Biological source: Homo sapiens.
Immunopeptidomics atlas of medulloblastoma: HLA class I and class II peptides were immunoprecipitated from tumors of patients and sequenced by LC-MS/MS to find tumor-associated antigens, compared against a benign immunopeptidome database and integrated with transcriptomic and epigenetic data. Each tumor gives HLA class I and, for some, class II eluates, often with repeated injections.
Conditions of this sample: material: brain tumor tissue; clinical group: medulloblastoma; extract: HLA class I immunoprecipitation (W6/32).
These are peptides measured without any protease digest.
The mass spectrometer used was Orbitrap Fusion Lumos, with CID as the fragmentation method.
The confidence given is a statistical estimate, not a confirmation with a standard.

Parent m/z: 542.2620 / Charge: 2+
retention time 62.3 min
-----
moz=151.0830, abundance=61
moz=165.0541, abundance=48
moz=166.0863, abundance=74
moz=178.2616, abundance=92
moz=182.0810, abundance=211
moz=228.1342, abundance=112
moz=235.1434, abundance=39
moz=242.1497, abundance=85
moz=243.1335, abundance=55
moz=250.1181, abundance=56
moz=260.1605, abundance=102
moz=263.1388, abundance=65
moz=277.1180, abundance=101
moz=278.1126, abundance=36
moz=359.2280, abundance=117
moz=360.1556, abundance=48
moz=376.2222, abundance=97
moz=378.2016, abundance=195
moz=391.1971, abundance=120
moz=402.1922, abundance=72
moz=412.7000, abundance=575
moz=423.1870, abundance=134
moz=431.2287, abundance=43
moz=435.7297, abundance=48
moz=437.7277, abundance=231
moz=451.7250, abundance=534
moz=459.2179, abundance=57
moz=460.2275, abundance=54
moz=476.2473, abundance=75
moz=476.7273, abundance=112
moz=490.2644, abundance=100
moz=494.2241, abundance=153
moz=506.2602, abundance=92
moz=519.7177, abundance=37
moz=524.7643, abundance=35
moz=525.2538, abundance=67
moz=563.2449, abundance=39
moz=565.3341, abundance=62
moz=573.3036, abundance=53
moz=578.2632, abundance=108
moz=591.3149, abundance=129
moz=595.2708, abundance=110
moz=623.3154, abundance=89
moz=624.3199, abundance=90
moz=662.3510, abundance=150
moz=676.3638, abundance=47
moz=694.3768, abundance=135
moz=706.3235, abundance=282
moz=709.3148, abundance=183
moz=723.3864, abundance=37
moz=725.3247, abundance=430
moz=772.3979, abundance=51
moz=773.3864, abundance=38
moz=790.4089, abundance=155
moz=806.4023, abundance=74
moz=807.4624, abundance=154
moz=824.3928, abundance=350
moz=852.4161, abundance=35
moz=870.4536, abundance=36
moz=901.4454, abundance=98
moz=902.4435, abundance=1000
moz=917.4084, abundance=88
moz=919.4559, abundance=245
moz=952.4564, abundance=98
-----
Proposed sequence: SPVFM[Oxidation]QPVY
How sure: medium, 75%
Could also be: TPMFTQPVY (very low, 25%)
The fragments do not clearly separate these candidates.
Fragment assignments for the leading candidate: {"182.08": "y1", "378.20": "y3", "431.23": "b4", "506.26": "y4", "578.26": "b5", "706.32": "b6", "902.44": "b8"}
Probable co-eluting peptide: VYINTAQEF/2 at m/z 542.77, with y1 166.09, b2 263.14, b3 376.22, y3 423.19, b4 490.26, y4 494.22, b5 591.31, y5 595.27, b6 662.35, y6 709.31, b7 790.41, b8 919.46